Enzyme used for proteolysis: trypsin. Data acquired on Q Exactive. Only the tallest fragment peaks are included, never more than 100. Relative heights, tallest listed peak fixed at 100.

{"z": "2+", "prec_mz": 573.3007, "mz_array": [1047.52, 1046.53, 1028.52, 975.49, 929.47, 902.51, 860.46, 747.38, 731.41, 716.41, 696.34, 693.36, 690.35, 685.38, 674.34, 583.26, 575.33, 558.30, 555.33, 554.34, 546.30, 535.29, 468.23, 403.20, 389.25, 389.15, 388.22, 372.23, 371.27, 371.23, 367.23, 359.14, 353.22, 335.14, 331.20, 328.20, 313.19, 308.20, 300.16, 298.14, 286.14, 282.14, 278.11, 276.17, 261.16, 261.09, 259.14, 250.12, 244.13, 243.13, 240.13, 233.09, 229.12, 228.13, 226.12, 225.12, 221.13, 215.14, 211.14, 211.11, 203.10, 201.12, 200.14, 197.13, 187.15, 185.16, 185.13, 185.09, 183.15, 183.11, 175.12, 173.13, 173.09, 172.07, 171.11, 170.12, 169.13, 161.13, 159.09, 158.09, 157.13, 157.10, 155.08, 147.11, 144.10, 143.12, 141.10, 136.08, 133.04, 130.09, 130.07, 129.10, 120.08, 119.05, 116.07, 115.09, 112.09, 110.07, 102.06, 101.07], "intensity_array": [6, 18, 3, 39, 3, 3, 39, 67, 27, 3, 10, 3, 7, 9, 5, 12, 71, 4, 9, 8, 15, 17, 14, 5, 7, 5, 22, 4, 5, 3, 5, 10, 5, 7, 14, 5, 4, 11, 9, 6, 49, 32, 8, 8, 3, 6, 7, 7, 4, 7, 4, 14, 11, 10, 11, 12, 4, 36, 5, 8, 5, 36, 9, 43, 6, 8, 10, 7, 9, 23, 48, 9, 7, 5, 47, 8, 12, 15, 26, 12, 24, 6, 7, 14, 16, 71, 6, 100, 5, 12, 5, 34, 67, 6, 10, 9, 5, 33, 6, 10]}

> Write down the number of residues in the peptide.
Length: 10 residues.

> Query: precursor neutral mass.
1144.587 Da, which is the difference m/z − 1.00728 multiplied by 2.

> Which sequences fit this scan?
VADIGDWITR
Confidence: 99%

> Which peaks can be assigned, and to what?
immonium R-NH3 = 112.09, a2 = 143.12, y1-NH3 = 158.09, immonium W = 159.09, b2 = 171.11, y1 = 175.12, y2-NH3 = 259.14, y2 = 276.17, b3 = 286.14, internal ADI = 300.16, internal GDW = 359.14, y3-NH3 = 372.23, y3 = 389.25, y4-NH3 = 558.30, y4 = 575.33, y5 = 690.35, y6 = 747.38, y7 = 860.46, y8 = 975.49, y9-H2O = 1028.52, y9 = 1046.53

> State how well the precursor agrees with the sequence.
Calc. m/z 573.3011, error -0.7 ppm.

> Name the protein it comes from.
hydroxymethylglutaryl-CoA lyase (NCU05419, Q1K8J0), residues 357 to 366.

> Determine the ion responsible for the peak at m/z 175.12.
Assignment for m/z 175.12: y1, i.e. the last residue (R), charge 1+.

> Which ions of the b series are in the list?
b2 and b3.